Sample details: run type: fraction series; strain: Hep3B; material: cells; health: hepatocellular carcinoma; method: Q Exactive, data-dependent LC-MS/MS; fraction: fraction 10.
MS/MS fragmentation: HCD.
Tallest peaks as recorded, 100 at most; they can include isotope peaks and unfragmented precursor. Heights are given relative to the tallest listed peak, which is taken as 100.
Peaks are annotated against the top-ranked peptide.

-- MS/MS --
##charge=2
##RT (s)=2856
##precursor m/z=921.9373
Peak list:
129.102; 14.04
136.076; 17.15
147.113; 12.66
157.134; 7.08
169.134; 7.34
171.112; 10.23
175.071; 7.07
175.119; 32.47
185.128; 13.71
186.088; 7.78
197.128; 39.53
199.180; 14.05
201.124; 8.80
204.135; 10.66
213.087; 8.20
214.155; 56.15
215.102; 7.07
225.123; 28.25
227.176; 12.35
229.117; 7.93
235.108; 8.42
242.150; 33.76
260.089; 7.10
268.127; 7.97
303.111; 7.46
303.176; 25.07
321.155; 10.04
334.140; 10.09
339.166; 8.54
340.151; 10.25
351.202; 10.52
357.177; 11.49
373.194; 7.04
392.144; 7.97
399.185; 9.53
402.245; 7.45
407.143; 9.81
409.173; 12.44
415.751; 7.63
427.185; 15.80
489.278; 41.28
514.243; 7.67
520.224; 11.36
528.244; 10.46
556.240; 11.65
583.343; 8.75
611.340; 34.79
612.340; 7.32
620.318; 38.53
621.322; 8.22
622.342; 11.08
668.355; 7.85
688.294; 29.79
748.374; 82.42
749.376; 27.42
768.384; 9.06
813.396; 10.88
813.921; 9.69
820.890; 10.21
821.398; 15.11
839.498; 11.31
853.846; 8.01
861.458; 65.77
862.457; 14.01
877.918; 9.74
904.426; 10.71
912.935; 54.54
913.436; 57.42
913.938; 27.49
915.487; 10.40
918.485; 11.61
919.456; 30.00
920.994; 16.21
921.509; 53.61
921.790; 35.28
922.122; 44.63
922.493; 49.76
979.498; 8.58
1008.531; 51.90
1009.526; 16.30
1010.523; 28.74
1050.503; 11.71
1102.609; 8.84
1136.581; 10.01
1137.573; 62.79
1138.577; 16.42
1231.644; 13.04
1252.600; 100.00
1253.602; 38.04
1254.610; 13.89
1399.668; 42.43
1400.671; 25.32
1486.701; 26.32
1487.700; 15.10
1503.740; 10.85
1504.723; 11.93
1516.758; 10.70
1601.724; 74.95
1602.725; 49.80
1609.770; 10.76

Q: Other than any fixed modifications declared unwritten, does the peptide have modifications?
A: No modifications to list.

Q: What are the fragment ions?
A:
175.119,y1
303.176,y2
402.245,y3
489.278,y4
620.318,y5
748.374,y6
861.458,y7
1008.531,y8
1137.573,y9
1252.600,y10
1399.668,y11
1486.701,y12
1601.724,y13
242.150,b2
357.177,b3
225.123,b2-NH3
339.166,b3-H2O
340.151,b3-NH3
427.185,b4-NH3
688.294,b6-H2O
214.155,a2
912.935,parent-H2O^2
201.124,internal-LD-CO
229.117,internal-LD
235.108,internal-SF
392.144,internal-FDE
621.322,y5 isotope
749.376,y6 isotope
862.457,y7 isotope
913.436,parent-H2O^2 isotope
913.938,parent-H2O^2 2nd isotope
1009.526,y8 isotope
1138.577,y9 isotope
1253.602,y10 isotope
1254.610,y10 2nd isotope
1400.671,y11 isotope
1487.700,y12 isotope
1602.725,y13 isotope

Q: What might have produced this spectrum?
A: QLDSFDEFIQMSVQR
Confidence: 0.99

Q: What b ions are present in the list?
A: b2 and b3.

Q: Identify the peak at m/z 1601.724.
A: m/z 1601.724: y13, the last 13 residues (DSFDEFIQMSVQR), charge 1+.

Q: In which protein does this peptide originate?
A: DNA-directed RNA polymerase II subunit RPB2 (POLR2B, P30876), residues 43 to 57.

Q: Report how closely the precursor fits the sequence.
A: Calculation gives m/z 921.9382, hence an error of -1.0 ppm.